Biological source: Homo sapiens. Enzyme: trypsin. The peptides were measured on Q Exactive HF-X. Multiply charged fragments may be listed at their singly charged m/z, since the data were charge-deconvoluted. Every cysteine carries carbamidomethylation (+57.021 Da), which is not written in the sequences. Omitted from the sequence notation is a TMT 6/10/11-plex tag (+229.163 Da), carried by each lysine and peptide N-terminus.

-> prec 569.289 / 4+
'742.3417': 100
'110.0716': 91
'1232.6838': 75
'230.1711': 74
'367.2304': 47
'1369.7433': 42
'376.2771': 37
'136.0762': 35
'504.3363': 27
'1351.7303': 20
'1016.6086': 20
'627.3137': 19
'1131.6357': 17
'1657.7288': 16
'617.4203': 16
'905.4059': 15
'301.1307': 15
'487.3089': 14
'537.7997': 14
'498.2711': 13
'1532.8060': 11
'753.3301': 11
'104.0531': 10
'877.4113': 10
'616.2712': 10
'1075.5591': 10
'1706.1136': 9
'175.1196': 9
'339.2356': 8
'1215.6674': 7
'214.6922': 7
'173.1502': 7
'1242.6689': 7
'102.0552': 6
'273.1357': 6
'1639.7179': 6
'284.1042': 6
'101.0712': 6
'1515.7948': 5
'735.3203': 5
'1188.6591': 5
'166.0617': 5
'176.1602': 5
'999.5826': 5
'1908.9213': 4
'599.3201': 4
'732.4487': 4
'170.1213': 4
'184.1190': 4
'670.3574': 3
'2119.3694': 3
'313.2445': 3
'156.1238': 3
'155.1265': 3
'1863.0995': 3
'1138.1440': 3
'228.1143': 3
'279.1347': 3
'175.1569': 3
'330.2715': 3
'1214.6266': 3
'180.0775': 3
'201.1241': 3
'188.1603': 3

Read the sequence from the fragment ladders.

With m/z 569.289 and charge 4+, the precursor has a neutral mass of 2273.127 Da.

y ladder, read from the C-terminal end, beginning with water plus a proton (19.018):
y1 376.2771: +357.2593 = K(+229.16)
y2 504.3363: +128.0592 = Q
y3 617.4203: +113.0840 = L/I
y4 732.4487: +115.0284 = D
y6 1016.6086: +284.1599 = tentatively Q + R, order unknown
y7 1131.6357: +115.0271 = D
y8 1232.6838: +101.0481 = T
y9 1369.7433: +137.0595 = H
y10 1532.8060: +163.0627 = Y
MH+ minus the last y ion: 741.33 = an unread stretch

The b ions, taken from the N-terminus, build up from a proton (1.007):
b1 367.2304: +366.2231 = H with the terminal +229.16
b2 498.2711: +131.0407 = M
b3 627.3137: +129.0426 = E
b4 742.3417: +115.0280 = D
b5 905.4059: +163.0642 = Y
b(n) 1657.7288: +752.3229 = an unread stretch
Interval from the last b ion to the full peptide (MH+ less H2O): 598.39 = an unread stretch

Result: HMEDYHTD[gap 284.1599]DLQK, incomplete where a mass is shown. I and L are not distinguished.

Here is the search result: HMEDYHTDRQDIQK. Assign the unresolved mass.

RQ accounts for the 284.1599 gap (calc. 284.160).
Total: 2273.126 Da calculated, 2273.127 Da from the precursor.

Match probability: 99%
Interpreted peaks:
y1: 376.2771
y2: 504.3363
y3: 617.4203
y4: 732.4487
y6: 1016.6086
y7: 1131.6357
y8: 1232.6838
y9: 1369.7433
y10: 1532.8060
b1: 367.2304
b1^2: 184.1190
b2: 498.2711
b3: 627.3137
b4: 742.3417
b5: 905.4059
b11: 1657.7288
y2-NH3: 487.3089
y6-NH3: 999.5826
y8-NH3: 1215.6674
y9-H2O: 1351.7303
b11-H2O: 1639.7179
a1: 339.2356
a3: 599.3201
a5: 877.4113
int(YH-CO): 273.1357
int(YH): 301.1307
immonium Q: 101.0712
immonium E: 102.0552
immonium M: 104.0531
immonium H: 110.0716
immonium Y: 136.0762
tag ion: 230.1711